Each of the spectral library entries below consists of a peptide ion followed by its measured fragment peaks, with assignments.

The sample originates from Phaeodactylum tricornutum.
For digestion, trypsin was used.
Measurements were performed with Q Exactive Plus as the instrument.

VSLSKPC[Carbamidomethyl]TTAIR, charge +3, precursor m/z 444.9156
101.07 3
102.05 5
104.05 2
110.07 15
112.09 2 imm(R-NH3)
113.07 2
115.09 11
120.08 7
127.09 2
129.07 3
129.10 74
130.09 6
136.08 27
141.07 4
141.10 3
143.08 5
143.12 4
147.11 9
149.04 10
155.12 3
157.13 2
158.09 3 y1-NH3
159.08 9
159.11 10 a2
167.05 14
167.09 3
169.10 3 b2-H2O
171.08 3
171.11 3
173.13 15
175.12 19 y1
181.10 2
183.11 2
185.16 2
186.12 4
187.07 5
187.11 19 b2
195.09 2
196.14 5
197.13 8
198.12 5
199.11 2
199.18 2
200.14 2
201.12 7
214.15 2
215.14 3
216.13 22
223.06 3
224.14 3
225.04 4
226.12 2
235.14 7
241.13 5
251.10 8
255.14 3
263.14 2
275.21 2
304.16 2
316.11 2
320.66 6
324.98 2
341.02 12
343.00 3
343.20 2
349.17 4
359.03 100
374.21 5
387.20 3
387.25 2
409.71 10 y7++
414.69 4
423.73 3
429.09 5
432.23 3
443.26 2 y4-NH3
473.76 5 y8++
475.24 4
476.25 2
487.26 2
489.75 3
503.26 7
517.27 3 y9++
528.24 2
538.34 2
555.79 2
561.34 4 y5
573.41 2
604.32 2
617.33 5 y11++
619.32 2
633.33 9
658.36 2
697.33 7
721.36 5 y6
801.40 2 y7-NH3
805.44 2
818.41 52 y7
828.37 5
1033.54 4 y9
P(correct): 0.99

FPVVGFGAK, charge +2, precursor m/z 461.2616
69.07 3
70.07 88 imm(P)
72.08 57 imm(V)
74.06 6
84.04 7
84.08 25 imm(K-NH3)
85.04 9
86.10 100
87.06 3
99.48 3
101.07 4
102.06 9
110.07 11
115.09 4
120.08 76 imm(F)
127.09 3
129.10 37 y1-H2O
130.06 12
130.09 12 y1-NH3
132.08 38
136.08 9
141.10 4
143.12 4
147.11 26 y1
157.13 3
158.09 4
159.09 9
169.10 2
169.13 34
170.06 5
171.09 3
171.15 2
173.13 3
175.09 2
175.12 16
177.10 4
183.15 5
184.07 3
185.13 2
185.16 6
186.12 10
187.09 24
187.11 7
187.14 4
193.10 3
197.13 22
199.09 4
199.14 4
200.14 2 y2-H2O
201.12 4 y2-NH3
204.13 3
205.10 13
211.14 3
212.18 4
215.14 4
216.11 43
217.13 11 a2
218.15 4 y2
219.15 2
226.10 1
229.12 3
233.16 1
240.13 4 y5++
240.17 2
243.13 3
244.11 17
244.16 9
245.13 9 b2
258.14 9 y3-NH3
262.12 3 internal GFG
275.17 9 y3
276.15 8
288.20 2
296.20 3 internal PVV
304.16 22 internal VGF
317.22 2
322.18 3
333.15 4 internal GFGA
359.24 4
375.22 13
387.73 18 y8++
403.24 5
404.23 3 y4-H2O
422.24 5 y4
424.22 4
432.22 2
474.29 5
479.26 16 y5
488.28 8
539.28 3
557.37 4
578.33 36 y6
601.36 3
609.32 8
621.35 2
677.40 19 y7
678.38 21
710.36 2
720.38 3
774.45 8 y8
P(correct): 0.99

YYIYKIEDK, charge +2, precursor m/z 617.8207
86.06 4
86.10 72 imm(L/I)
87.06 5
89.07 3
101.07 11
102.06 7 imm(E)
110.07 24
113.07 3
115.09 4
119.05 3
120.08 18
127.09 3
129.10 47 y1-H2O
130.09 11 y1-NH3
131.08 4
136.08 100 imm(Y)
141.07 3
141.10 3
143.08 4
143.12 12
144.08 7
147.11 18 y1
155.08 4
157.13 4
158.09 3
159.08 7
159.09 3
167.09 3
169.10 4
171.08 4
171.11 13
171.15 3
173.13 4
175.12 18
177.10 3
183.08 4
183.11 3
183.15 3
185.13 3
185.16 8
187.07 5
187.11 3
187.14 3
197.13 3
198.12 3
199.11 3
200.10 4
201.12 5
204.13 4
212.10 3
213.09 3
213.16 3
214.12 3
215.14 3
221.13 16
226.12 4
228.13 4
231.06 6
235.15 3
239.11 3
242.11 5
243.15 11
244.17 5
249.12 3
249.16 10 internal YI-CO
262.14 9
277.15 5 internal YI
284.20 5
292.17 8 internal YK
298.14 3
299.14 54 a2
307.14 4
327.13 24 b2
329.19 3
373.17 6 y3-H2O
378.18 3
388.23 3
391.18 6 y3
405.25 4 internal IYK
440.22 4 b3
486.26 3 y4-H2O
504.26 12 y4
518.33 4 internal IYKI
536.29 3 y8++
588.32 7
589.34 3
609.34 9
632.36 8 y5
641.34 5
649.32 4
675.29 3
762.40 4
795.42 19 y6
820.42 3
858.43 6
862.41 6
908.51 14 y7
975.51 4
985.49 3
1071.57 3 y8
P(correct): 0.99

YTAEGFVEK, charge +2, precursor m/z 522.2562
110.07 28
119.05 5
120.08 50 imm(F)
126.09 8
129.07 7
129.10 54 y1-H2O
130.09 13 y1-NH3
131.08 5
131.12 9
133.04 5
136.08 100 imm(Y)
141.07 7
143.12 12
144.08 21
145.06 5
145.10 5
147.11 19 y1
155.08 5
155.12 5
157.13 8
158.09 7
159.08 11
159.09 9
167.09 4
171.11 4
173.09 5
173.13 23
175.12 35
181.10 5
183.11 4
185.06 4
185.16 6
187.07 7
187.14 10
191.12 4
192.10 19
193.10 9
197.13 6
201.12 12
203.06 4
204.13 5
212.10 4
212.14 4
215.14 6
219.11 5
226.12 6
229.12 4
230.11 4
235.14 4
237.12 20 a2
240.10 4
240.13 6
244.16 3
246.13 7
247.11 9 b2-H2O
257.16 19
258.14 7 y2-H2O
265.12 6 b2
274.12 6
285.16 5
299.06 5
300.06 8
301.06 9
302.06 7
312.17 4
329.19 5
359.20 4
369.22 5
375.22 6 y3
400.23 5
407.22 4
407.73 9
415.23 5
417.22 10
488.26 8
526.30 4
530.30 7
531.31 7
545.30 5
553.37 5
562.29 7
563.30 11
570.34 16
575.29 11
579.31 8 y5
590.30 5
638.33 4
646.32 7
669.40 7
676.38 4
677.38 5
708.36 8 y6
717.37 5
757.43 8
758.43 25
770.45 19
774.38 9
779.39 17 y7
806.44 7
880.44 7 y8
P(correct): 0.99

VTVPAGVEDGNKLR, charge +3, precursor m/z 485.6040
101.07 16 internal AG-CO
102.06 11 imm(E)
110.07 14
120.08 22
126.05 5
128.11 27
129.07 6 internal AG
129.10 85 internal GV-CO
130.09 10
136.08 14
138.09 6
141.07 6
141.10 66 internal PA-CO
142.12 8
143.12 14
145.06 6
147.11 13
155.12 8
157.10 13 internal GV
157.13 6
158.09 7 y1-NH3
169.10 49 internal PA
169.13 12 internal VP-CO
171.11 11
173.13 74 a2
175.12 48 y1
181.10 5
183.11 94 b2-H2O
185.09 5
186.09 8
187.11 7
187.14 15
189.09 11
197.13 11 internal VP
199.11 7
199.18 5
200.14 9 y3-NH3++
201.12 58 b2
204.13 23
212.10 6
215.14 11
217.08 10
226.12 50 internal PAG
228.13 8 internal AGV
237.16 6
246.15 7
282.18 25 b3-H2O
288.20 9 y2
294.14 8
294.18 18 y5++
297.19 35
311.17 5
312.16 9
317.22 10
325.19 21 internal VPAG
327.20 6
351.70 5 y6++
378.72 41
383.19 9
385.87 34 y11+++
387.19 5
407.21 8 y7-H2O++
416.22 12 y7++
416.30 8 y3
454.23 8 internal PAGVE
465.75 7 y8++
473.31 17
477.29 17
494.26 37 y9++
499.26 5
525.83 5
529.78 43 y10++
530.27 18
530.34 11 y4
534.77 5
538.30 7
542.30 5
569.24 6
569.80 6 y11-NH3++
572.38 7
575.31 6
578.31 100 y11++
582.37 5
587.36 58 y5
609.26 6
627.84 8 y12++
637.36 8
643.41 10
646.35 7
659.38 9
702.39 37 y6
742.48 8
756.43 30
813.41 12 y7-H2O
814.40 7 y7-NH3
831.43 74 y7
930.50 13 y8
987.52 65 y9
1058.55 50 y10
1155.61 10 y11
P(correct): 0.99

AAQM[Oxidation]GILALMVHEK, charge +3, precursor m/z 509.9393
110.07 45 imm(H)
115.09 69 a2
120.08 21
129.10 24 y1-H2O
130.09 10 y1-NH3
136.08 12
143.08 41 b2
143.12 24 internal GI-CO
147.11 14 y1
157.13 40 internal LA-CO
167.08 9
169.13 9
171.11 7 internal GI
175.12 9
183.08 6
185.13 27 internal LA
185.16 6
195.08 16
200.10 13 internal AQ
203.12 5
205.06 15 internal M[Oxidation]G
209.14 5 internal VH-CO
212.10 6
217.14 9 internal LM-CO
237.13 19 internal VH
239.11 8 internal HE-CO
240.13 6
245.13 7 internal LM
249.10 9 internal HE-H2O
254.15 7
258.14 22 y2-H2O
259.07 12
267.11 44 internal HE
271.14 15 b3
276.10 11 internal QM[Oxidation]
276.15 23 y2
280.64 16
284.19 10 internal GIL
285.12 10
290.15 11
298.21 6 internal ILA
316.09 25
316.17 7 internal ALM
318.15 32 internal M[Oxidation]GI
322.16 8 y5++
333.12 5 internal QM[Oxidation]G
337.18 6
355.23 5 internal GILA
366.18 17 internal VHE
368.17 28 internal MVH
378.71 13 y6++
387.13 6
395.20 11 y3-H2O
401.18 36
411.20 5 b5-CH4SO
413.21 100 y3
418.17 5 b4
428.19 6
429.18 29
446.20 8 internal QM[Oxidation]GI
453.26 6
470.76 6 y8++
475.19 17 b5
481.26 10 internal LMVH
489.25 7
497.21 16 internal MVHE
500.21 13
502.27 5
512.28 61 y4
517.24 7
524.28 13
541.28 5
542.26 14
543.26 9
549.30 10
552.29 10
560.28 14 a6
570.27 6 b6-H2O
571.25 10 b6-NH3
588.28 25 b6
610.30 11
612.32 7
613.30 11
620.34 6
621.34 6
630.32 9
637.37 8 b7-CH4SO
643.32 95 y5
652.36 5
665.38 6
681.33 13
684.35 13 y12-H2O++
701.36 12 b7
734.42 6
756.40 68 y6
772.40 9 b8
794.42 6
827.44 64 y7
940.52 42 y8
1110.63 7 y10
P(correct): 0.99